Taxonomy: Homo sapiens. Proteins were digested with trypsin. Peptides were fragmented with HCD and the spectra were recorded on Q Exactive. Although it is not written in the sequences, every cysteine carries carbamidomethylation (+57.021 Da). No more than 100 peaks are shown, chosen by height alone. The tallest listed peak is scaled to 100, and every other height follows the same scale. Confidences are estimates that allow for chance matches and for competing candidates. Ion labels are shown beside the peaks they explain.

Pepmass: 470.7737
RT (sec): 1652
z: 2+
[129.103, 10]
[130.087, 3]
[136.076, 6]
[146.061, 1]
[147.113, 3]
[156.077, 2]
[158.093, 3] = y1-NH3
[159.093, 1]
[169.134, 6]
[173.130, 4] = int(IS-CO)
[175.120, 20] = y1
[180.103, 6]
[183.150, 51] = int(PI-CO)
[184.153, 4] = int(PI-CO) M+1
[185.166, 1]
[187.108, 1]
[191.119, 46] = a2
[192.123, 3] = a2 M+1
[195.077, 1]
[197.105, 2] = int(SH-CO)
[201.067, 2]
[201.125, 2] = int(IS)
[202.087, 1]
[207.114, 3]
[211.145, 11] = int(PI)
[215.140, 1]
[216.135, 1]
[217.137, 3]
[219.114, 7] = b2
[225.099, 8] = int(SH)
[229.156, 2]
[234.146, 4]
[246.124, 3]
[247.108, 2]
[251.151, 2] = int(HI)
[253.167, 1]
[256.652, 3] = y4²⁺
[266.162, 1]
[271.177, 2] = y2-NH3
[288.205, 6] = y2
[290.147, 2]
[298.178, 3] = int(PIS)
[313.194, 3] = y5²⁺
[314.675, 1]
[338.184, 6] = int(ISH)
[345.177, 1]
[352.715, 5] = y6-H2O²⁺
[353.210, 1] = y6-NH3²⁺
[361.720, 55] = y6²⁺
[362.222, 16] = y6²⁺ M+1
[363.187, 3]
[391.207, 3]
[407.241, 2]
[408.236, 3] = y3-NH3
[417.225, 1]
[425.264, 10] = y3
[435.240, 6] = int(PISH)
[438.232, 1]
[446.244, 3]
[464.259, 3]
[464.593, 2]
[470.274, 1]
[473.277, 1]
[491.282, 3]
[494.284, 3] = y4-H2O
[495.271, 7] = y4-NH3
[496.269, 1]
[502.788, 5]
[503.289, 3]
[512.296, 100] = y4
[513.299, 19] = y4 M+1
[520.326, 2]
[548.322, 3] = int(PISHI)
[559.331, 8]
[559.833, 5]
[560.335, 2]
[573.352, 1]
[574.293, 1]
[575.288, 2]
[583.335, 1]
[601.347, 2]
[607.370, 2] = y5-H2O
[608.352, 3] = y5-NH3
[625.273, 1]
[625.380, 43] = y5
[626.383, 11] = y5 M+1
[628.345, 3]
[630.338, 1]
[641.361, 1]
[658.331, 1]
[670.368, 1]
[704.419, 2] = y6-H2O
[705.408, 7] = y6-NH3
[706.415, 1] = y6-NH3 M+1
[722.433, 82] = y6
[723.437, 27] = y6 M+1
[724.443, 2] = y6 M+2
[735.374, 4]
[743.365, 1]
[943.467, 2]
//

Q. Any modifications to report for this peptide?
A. Negative.

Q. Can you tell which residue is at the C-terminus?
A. Arginine, R.

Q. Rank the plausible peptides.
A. {"AFPISHIR": "99%"}

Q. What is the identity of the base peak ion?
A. Assignment for m/z 512.296: y4, i.e. the last 4 residues (SHIR), charge 1+.

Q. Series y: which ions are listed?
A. y1, y2, y3, y4, y5 and y6.